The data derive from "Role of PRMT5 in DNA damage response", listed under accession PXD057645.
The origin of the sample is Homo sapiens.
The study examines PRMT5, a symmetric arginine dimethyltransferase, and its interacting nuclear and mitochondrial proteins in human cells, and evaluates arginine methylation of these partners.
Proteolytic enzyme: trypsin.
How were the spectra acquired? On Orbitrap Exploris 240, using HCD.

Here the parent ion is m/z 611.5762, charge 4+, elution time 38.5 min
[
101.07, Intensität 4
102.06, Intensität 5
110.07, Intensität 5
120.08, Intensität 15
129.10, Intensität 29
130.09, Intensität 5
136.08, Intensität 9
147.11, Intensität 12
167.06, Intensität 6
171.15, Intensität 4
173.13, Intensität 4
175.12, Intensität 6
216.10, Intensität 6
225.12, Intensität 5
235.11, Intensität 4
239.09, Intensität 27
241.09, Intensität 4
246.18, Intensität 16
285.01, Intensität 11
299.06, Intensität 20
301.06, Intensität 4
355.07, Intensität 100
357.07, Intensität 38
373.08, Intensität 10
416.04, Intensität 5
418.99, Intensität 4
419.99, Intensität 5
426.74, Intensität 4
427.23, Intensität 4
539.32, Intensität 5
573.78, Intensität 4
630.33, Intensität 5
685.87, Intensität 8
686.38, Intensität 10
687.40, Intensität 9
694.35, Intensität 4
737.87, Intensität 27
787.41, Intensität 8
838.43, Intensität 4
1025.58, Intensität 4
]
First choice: RKELQNTVSQLLESEGWNRR (very likely)
Modifications: none | Monoisotopic mass: 2442.2728 Da | Error: +1.2 ppm | Backbone bonds with an ion: 6 of 19 | Protein: tRNA methyltransferase 10 homolog C (TRMT10C, Q7L0Y3) | Taxon: Homo sapiens | Precursor neutral mass: 2442.276 Da
Peak identities:
[
101.07, Intensität 4 = imm Q
102.06, Intensität 5 = imm E
110.07, Intensität 5 = ?
120.08, Intensität 15 = ?
129.10, Intensität 29 = ?
130.09, Intensität 5 = ?
136.08, Intensität 9 = ?
147.11, Intensität 12 = ?
167.06, Intensität 6 = ?
171.15, Intensität 4 = ?
173.13, Intensität 4 = ?
175.12, Intensität 6 = y1+
216.10, Intensität 6 = ?
225.12, Intensität 5 = ?
235.11, Intensität 4 = ?
239.09, Intensität 27 = ?
241.09, Intensität 4 = ?
246.18, Intensität 16 = ?
285.01, Intensität 11 = ?
299.06, Intensität 20 = ?
301.06, Intensität 4 = ?
355.07, Intensität 100 = ?
357.07, Intensität 38 = ?
373.08, Intensität 10 = ?
416.04, Intensität 5 = ?
418.99, Intensität 4 = ?
419.99, Intensität 5 = ?
426.74, Intensität 4 = b7-H2O++
427.23, Intensität 4 = b7-NH3++
539.32, Intensität 5 = ?
573.78, Intensität 4 = y9++
630.33, Intensität 5 = y10++
685.87, Intensität 8 = ?
686.38, Intensität 10 = ?
687.40, Intensität 9 = ?
694.35, Intensität 4 = y11++
737.87, Intensität 27 = y12++
787.41, Intensität 8 = y13++
838.43, Intensität 4 = ?
1025.58, Intensität 4 = ?
]